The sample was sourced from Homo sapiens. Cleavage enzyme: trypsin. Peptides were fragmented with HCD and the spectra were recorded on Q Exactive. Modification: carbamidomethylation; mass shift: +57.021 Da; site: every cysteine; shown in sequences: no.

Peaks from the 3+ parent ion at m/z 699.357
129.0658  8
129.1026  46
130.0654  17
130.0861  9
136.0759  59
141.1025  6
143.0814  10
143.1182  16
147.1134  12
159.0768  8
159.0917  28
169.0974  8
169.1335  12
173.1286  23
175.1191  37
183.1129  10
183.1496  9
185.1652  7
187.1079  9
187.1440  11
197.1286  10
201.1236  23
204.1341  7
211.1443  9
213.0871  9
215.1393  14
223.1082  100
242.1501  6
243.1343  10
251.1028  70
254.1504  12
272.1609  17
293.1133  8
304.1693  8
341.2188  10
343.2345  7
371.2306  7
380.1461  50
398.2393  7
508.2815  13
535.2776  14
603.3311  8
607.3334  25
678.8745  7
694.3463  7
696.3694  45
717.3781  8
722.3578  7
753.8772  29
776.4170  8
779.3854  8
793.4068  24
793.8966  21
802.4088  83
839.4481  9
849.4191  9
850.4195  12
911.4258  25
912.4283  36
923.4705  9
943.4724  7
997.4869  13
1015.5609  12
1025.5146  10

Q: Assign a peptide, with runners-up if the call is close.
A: SYELPDGQ(+0.98)VITIGN(+0.98)ERFR
Estimated confidence: probable

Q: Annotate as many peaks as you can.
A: a2 223.11, y14++ 802.41, b2 251.10, imm Y 136.08, b3 380.15, y12++ 696.37, y1 175.12, y13++ 753.88, y4 607.33, y14-H2O++ 793.41, y14-NH3++ 793.90, internal TIG 272.16, internal IT 215.14, internal TIG-H2O 254.15, internal IT-CO 187.14, internal IT-H2O 197.13, internal EL 243.13, internal LP 211.14, y16++ 923.47, internal LP-CO 183.15, internal PD 213.09, y4++ 304.17, y6 779.39, y10++ 603.33, internal YE 293.11, y5 722.36

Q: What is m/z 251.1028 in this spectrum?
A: m/z 251.1028 is assigned as b2, that is, the first 2 residues (SY), charge 1+.